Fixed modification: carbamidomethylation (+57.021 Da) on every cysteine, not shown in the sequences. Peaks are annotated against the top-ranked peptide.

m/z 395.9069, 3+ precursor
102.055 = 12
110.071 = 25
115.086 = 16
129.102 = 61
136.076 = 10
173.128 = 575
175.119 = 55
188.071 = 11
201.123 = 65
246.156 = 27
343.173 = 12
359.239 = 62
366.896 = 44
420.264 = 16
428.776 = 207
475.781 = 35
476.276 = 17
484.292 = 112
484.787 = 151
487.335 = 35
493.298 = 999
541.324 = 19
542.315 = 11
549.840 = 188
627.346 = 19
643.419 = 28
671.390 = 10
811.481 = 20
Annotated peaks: 175.119 y1, 246.156 y2, 359.239 y3, 487.335 y4, 643.419 y6, 428.776 y8 2+, 493.298 y9 2+, 549.840 y10 2+, 366.896 y10 3+, 201.123 b2, 420.264 y8-NH3 2+, 484.292 y9-H2O 2+, 484.787 y9-NH3 2+, 541.324 y10-NH3 2+, 173.128 a2, 343.173 int EGR, 102.055 immonium E
First choice: SLEGRGVKIAR - 99%
PTMs: none | Molecular formula: C50H92N18O15 | Monoisotopic mass: 1184.6990 Da | Mass error: -0.1 ppm | Intensity explained: 92% | Backbone bonds with an ion: 8 of 10 | From protein: Triokinase/FMN cyclase (TKFC, Q3LXA3) | Residues: 287-297 | Protein's organism: Homo sapiens

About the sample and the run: Sample species: Homo sapiens. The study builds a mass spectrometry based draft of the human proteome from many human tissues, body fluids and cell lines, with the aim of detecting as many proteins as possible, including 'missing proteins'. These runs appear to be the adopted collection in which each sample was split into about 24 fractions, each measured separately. The proteins underwent trypsin digestion. The method of fragmentation was HCD.